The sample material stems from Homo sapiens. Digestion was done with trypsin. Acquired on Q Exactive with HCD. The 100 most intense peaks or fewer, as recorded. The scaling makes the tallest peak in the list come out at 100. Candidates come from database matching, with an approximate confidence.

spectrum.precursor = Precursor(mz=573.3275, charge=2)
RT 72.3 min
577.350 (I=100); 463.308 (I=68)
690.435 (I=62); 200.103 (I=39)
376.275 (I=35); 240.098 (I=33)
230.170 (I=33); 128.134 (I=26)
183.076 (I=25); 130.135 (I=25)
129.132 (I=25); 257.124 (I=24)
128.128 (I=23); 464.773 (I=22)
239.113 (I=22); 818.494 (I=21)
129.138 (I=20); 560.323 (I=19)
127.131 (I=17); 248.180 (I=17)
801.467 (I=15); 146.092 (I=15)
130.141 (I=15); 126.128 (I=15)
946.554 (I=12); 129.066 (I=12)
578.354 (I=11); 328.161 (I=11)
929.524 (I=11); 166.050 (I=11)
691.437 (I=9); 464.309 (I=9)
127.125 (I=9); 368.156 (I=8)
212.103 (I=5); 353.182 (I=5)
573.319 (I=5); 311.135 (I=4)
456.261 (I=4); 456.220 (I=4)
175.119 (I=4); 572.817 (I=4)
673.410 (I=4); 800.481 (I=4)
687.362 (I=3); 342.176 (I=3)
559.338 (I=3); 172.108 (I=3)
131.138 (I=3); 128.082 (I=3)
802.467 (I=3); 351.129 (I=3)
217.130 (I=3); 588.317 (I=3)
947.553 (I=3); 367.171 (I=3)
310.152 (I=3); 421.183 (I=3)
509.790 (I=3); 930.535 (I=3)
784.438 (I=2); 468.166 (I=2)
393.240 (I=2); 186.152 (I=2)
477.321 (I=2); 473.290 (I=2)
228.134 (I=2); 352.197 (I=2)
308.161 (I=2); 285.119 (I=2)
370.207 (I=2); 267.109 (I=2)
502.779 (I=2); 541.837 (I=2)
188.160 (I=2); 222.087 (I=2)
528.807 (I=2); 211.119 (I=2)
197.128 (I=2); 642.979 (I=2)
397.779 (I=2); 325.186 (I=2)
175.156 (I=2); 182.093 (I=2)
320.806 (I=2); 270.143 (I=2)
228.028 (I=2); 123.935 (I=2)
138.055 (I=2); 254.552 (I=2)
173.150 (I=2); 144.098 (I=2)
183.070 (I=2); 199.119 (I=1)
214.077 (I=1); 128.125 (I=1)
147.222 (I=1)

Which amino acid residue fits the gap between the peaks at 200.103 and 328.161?
The residue mass of glutamine (Q) is 128.059, which matches the gap of 128.058.

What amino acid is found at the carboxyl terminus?
K, that is, lysine.

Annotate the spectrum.
376.275	y1
463.308	y2
577.350	y3
690.435	y4
818.494	y5
946.554	y6
200.103	b2
328.161	b3
456.220	b4
559.338	y3-H2O
560.323	y3-NH3
673.410	y4-NH3
800.481	y5-H2O
801.467	y5-NH3
929.524	y6-NH3
464.773	y6-H2O²⁺
528.807	y7-H2O²⁺
182.093	b2-H2O
183.076	b2-NH3
310.152	b3-H2O
311.135	b3-NH3
172.108	a2
228.134	int(LN)
257.124	int(QQ)
370.207	int(QQL)
230.170	whole tag
126.128	tag reporter
127.125	tag reporter
127.131	tag reporter
128.125	tag reporter
128.128	tag reporter
128.134	tag reporter
129.132	tag reporter
129.138	tag reporter
130.135	tag reporter
130.141	tag reporter
131.138	tag reporter
464.309	y2 isotope
578.354	y3 isotope
691.437	y4 isotope
802.467	y5-NH3 isotope
930.535	y6-NH3 isotope
947.553	y6 isotope

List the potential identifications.
- AQQQLNSK[+229.1629] | 0.99

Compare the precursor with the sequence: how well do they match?
The m/z should be 573.3274 in theory, so the error is +0.1 ppm.